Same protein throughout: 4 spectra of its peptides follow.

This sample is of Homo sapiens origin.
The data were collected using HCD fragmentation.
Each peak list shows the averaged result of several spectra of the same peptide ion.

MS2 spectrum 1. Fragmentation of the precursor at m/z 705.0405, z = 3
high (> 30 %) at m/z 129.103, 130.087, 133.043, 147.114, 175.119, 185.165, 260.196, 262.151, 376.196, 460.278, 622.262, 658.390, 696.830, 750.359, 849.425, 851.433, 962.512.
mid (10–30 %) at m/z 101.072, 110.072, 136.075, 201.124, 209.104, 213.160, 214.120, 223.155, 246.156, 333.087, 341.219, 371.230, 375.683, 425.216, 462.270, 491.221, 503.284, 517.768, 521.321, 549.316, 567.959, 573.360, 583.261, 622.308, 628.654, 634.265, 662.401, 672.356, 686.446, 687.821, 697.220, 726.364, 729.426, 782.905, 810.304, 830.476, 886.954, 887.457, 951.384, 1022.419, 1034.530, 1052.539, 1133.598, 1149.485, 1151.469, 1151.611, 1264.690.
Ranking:
1) VLQAHISDTSVIVKMDNSR (confidence 0.99)
Marked peaks: 101.07 is immonium Q; 110.07 is immonium H; 175.12 is y_1; 185.17 is a_2; 201.12 is internal IS; 209.10 is internal AH; 213.16 is b_2; 262.15 is y_2; 341.22 is b_3; 375.68 is y_6++; 376.20 is y_3; 425.22 is y_7++; 491.22 is y_4; 517.77 is b_10-H2O++; 521.32 is a_5; 549.32 is b_5; 622.26 is y_5; 662.40 is b_6; 726.36 is y_13++; 750.36 is y_6; 782.91 is y_14++; 849.43 is y_7; 851.43 is y_15++; 886.95 is y_16++; 887.46 is y_16++ isotope; 962.51 is y_8; 1034.53 is b_10-H2O; 1052.54 is b_10; 1133.60 is b_11-H2O; 1151.61 is b_11; 1264.69 is b_12

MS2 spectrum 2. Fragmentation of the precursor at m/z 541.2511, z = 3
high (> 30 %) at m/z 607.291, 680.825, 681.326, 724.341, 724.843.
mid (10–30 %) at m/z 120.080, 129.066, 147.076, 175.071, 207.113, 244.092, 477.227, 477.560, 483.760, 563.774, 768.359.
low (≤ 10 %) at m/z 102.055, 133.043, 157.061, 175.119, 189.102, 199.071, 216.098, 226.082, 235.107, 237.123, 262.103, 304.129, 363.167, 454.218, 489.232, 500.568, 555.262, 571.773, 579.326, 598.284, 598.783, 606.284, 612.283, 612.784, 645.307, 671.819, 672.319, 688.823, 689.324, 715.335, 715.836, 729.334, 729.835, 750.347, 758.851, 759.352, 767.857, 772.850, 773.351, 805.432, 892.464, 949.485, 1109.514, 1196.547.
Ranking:
1) SSSFSC[+57.0215]GSSRSVRFA (confidence 0.99)
Marked peaks: 120.08 is immonium F; 133.04 is immonium C(cam); 147.08 is a_2; 157.06 is b_2-H2O; 175.07 is b_2; 207.11 is internal SF-CO; 235.11 is internal SF; 237.12 is y_2; 244.09 is b_3-H2O; 262.10 is b_3; 454.22 is y_12+++; 483.76 is y_9++; 555.26 is y_10-NH3++; 563.77 is y_10++; 579.33 is y_5; 598.28 is y_11-H2O++; 598.78 is y_11-NH3++; 607.29 is y_11++; 671.82 is y_12-H2O++; 672.32 is y_12-H2O++ isotope; 680.83 is y_12++; 681.33 is y_12++ isotope; 715.34 is y_13-H2O++; 715.84 is y_13-H2O++ isotope; 724.34 is y_13++; 724.84 is y_13++ isotope; 758.85 is y_14-H2O++; 759.35 is y_14-H2O++ isotope; 767.86 is y_14++; 768.36 is y_14++ isotope; 805.43 is y_7-NH3; 892.46 is y_8-NH3; 949.49 is y_9-NH3; 1109.51 is y_10-NH3; 1196.55 is y_11-NH3

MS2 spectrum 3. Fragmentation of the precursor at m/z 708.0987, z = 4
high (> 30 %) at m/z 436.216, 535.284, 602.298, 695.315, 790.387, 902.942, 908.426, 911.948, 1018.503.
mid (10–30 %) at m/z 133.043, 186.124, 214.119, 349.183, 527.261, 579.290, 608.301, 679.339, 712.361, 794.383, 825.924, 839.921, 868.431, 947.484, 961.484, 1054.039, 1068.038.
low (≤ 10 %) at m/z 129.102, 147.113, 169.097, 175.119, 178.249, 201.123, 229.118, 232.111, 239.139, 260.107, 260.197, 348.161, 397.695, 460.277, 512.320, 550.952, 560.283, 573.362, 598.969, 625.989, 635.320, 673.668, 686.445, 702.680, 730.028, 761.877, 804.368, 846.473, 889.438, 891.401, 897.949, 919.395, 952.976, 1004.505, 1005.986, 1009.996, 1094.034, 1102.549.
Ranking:
1) RLLEGEEHRLC[+57.0215]EGVGSVNVC[+57.0215]VSSSR (confidence 0.99)
Marked peaks: 133.04 is immonium C(cam); 175.12 is y_1; 186.12 is internal VN-CO; 214.12 is internal VN; 232.11 is internal VC[+57.0215]-CO; 260.11 is internal VC[+57.0215]; 348.16 is y_6++; 349.18 is y_3; 397.70 is y_7++; 436.22 is y_4; 512.32 is b_4; 527.26 is b_13+++; 535.28 is y_5; 560.28 is b_14+++; 579.29 is b_15+++; 608.30 is b_16+++; 679.34 is b_18+++; 695.32 is y_6; 712.36 is b_19+++; 761.88 is b_12++; 790.39 is b_13++; 794.38 is y_7; 839.92 is b_14++; 868.43 is b_15++; 891.40 is y_8-NH3; 902.94 is b_16-H2O++; 908.43 is y_8; 911.95 is b_16++; 952.98 is b_17-NH3++; 961.48 is b_17++; 1010.00 is b_18-NH3++; 1018.50 is b_18++; 1068.04 is b_19++

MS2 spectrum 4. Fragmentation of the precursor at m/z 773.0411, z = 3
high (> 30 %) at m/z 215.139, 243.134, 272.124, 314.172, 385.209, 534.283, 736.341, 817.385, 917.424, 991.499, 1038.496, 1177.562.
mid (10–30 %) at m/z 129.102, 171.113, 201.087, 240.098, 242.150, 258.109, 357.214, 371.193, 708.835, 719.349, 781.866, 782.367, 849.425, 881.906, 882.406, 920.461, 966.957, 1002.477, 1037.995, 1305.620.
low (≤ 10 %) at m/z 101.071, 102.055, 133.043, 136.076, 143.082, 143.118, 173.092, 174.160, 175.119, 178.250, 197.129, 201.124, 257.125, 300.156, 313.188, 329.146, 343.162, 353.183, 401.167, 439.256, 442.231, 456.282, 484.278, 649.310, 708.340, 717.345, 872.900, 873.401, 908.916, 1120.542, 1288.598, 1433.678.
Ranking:
1) LEAAVAEAEQQGEAALSDARC[+57.0215]K (confidence 0.99)
Marked peaks: 101.07 is immonium Q; 102.06 is immonium E; 129.10 is y_1-H2O; 133.04 is immonium C(cam); 143.08 is internal AA; 143.12 is internal AV-CO; 171.11 is internal AV; 173.09 is internal EA-CO; 201.09 is internal EA; 201.12 is internal LS; 215.14 is a_2; 240.10 is internal EQ-H2O; 242.15 is internal AAV; 243.13 is b_2; 257.13 is internal QQ; 258.11 is internal EQ; 272.12 is internal EAA; 300.16 is internal VAE; 313.19 is internal AAVA; 314.17 is b_3; 329.15 is internal AEQ; 357.21 is a_4; 371.19 is internal EAAV; 385.21 is b_4; 401.17 is internal AEAE; 456.28 is a_5; 484.28 is b_5; 534.28 is y_4; 649.31 is y_5; 708.34 is y_13-H2O++; 708.84 is y_13-NH3++; 717.35 is y_13++; 736.34 is y_6; 781.87 is y_14++; 782.37 is y_14++ isotope; 817.39 is y_15++; 849.43 is y_7; 872.90 is y_16-H2O++; 873.40 is y_16-H2O++ isotope; 881.91 is y_16++; 882.41 is y_16++ isotope; 908.92 is y_17-NH3++; 917.42 is y_17++; 920.46 is y_8; 966.96 is y_18++; 991.50 is y_9; 1002.48 is y_19++; 1038.00 is y_20++; 1038.50 is y_20++ isotope; 1120.54 is y_10; 1177.56 is y_11; 1288.60 is y_12-NH3; 1305.62 is y_12; 1433.68 is y_13

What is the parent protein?
Keratin, type II cuticular Hb5 (KRT85, P78386).

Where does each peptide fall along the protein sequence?
VLQAHISDTSVIVKMDNSR (266-284), LEAAVAEAEQQGEAALSDARCK (363-384), RLLEGEEHRLCEGVGSVNVCVSSSR (425-449), SSSFSCGSSRSVRFA (493-507).

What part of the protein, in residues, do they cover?
81/507 residues (16%).